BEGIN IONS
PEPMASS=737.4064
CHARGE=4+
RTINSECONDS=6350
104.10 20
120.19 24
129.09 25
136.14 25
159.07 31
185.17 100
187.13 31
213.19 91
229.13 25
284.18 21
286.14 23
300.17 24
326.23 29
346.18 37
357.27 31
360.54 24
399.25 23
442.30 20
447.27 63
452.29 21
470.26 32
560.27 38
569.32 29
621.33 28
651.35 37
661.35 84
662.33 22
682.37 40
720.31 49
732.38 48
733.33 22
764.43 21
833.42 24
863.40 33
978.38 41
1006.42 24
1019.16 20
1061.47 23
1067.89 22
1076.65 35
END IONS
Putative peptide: LVLADGLIDASAQHPQLIIDMATLTGAAK 90%
Elemental formula: C130H220N34O41S
Matched intensity: 57%
Bonds covered: 13 of 28
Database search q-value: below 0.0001
Observed mass: 2945.596 Da
Residues the ladder does not order: L1-V2, A4-G6, A10-I19, G26-K29
Fragment annotation:
M immonium: 104.10
y1-H2O: 129.09
a2: 185.17
b2: 213.19
b3: 326.23
y4: 346.18
y5: 447.27
y6: 560.27
b6: 569.32
y7: 661.35
y7+i: 662.33
b7: 682.37
y8: 732.38
y8+i: 733.33
y9: 863.40
y10: 978.38
y20(2+): 1019.16
y21(2+): 1076.65

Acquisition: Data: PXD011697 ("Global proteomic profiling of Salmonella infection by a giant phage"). The sample originates from Salmonella phage SPN3US. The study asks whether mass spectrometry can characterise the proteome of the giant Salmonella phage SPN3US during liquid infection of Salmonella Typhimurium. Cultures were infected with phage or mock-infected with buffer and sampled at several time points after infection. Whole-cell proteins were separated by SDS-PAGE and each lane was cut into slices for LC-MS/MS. Sample details: material: cells; medium: M9CA medium with glucose. Digestion of the proteins employed trypsin. Instrument of acquisition: Orbitrap Fusion Lumos. Fragment masses are of low resolution, good to about 0.5 m/z.